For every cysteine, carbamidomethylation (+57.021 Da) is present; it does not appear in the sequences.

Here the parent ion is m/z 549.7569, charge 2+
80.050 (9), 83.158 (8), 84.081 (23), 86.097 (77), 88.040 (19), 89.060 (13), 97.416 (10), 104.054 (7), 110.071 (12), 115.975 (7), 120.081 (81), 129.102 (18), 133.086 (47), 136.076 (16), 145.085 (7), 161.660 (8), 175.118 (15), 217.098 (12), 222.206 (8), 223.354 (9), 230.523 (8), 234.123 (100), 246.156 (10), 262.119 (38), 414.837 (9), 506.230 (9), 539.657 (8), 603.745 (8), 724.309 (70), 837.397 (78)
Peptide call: NFLSMMEAR
Certainty: firm
Chemical formula: C46H75N13O14S2
Theoretical neutral mass: 1097.4998 Da
Explained intensity: 65%
Backbone bonds with an ion: 5 of 8
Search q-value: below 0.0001
Protein match: Archaeal coiled-coil protein (NVIE_005430, A0A060HNF6)
Species: Nitrososphaera viennensis
Precursor neutral mass: 1097.499 Da
Residues whose order the peaks leave open: N1-F2, L3-M5
Fragment assignments: y1 = 175.118, y2 = 246.156, y4 = 506.230, y7 = 837.397, b2 = 262.119, b6 = 724.309, a2 = 234.123, imm. L/I = 86.097, imm. M = 104.054, imm. F = 120.081

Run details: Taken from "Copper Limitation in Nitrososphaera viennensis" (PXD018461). Sample origin: Nitrososphaera viennensis EN76. Conditions of this sample: strain: EN76; material: cells; treatment: copper limitation (TETA chelator); time: 13 days; extract: TRIzol protein extract. Protease for the digest: trypsin. Instrument for these spectra: Q Exactive Plus. Processing: isotope clusters collapsed and converted to charge 1; other peaks left as measured.